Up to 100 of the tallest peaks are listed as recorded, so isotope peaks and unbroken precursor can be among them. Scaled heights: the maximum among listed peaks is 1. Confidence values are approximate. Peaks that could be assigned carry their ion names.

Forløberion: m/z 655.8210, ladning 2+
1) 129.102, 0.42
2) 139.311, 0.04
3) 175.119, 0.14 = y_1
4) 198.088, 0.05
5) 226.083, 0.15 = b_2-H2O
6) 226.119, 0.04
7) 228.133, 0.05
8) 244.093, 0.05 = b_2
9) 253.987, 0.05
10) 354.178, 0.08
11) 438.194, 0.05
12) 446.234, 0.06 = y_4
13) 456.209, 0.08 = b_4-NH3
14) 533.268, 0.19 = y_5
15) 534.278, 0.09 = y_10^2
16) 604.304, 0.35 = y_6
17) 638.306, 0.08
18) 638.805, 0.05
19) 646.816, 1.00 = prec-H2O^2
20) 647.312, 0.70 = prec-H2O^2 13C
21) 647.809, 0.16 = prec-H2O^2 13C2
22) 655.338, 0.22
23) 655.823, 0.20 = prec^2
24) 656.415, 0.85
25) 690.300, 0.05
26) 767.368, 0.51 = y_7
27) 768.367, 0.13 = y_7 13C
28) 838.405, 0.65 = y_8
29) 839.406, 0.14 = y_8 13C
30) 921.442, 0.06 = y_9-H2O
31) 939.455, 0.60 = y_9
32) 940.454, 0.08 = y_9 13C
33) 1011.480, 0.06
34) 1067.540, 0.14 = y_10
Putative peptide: QDKTAYASAAER
How sure: 0.99
Next best: -
Calculated mass: 1309.6262 Da | Error: +0.9 ppm | Protein: PrkA AAA domain-containing protein (PA0588, Q9I5U9) | Protein positions: 30-41 | Stretches of unproven order: Q1-D2, A9-E11

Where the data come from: organism=Pseudomonas aeruginosa PAO1. The sample: strain: PAO1; material: cell lysate; medium: iron-starvation medium. The proteins had been digested by trypsin. Measurements were performed with Q Exactive as the instrument.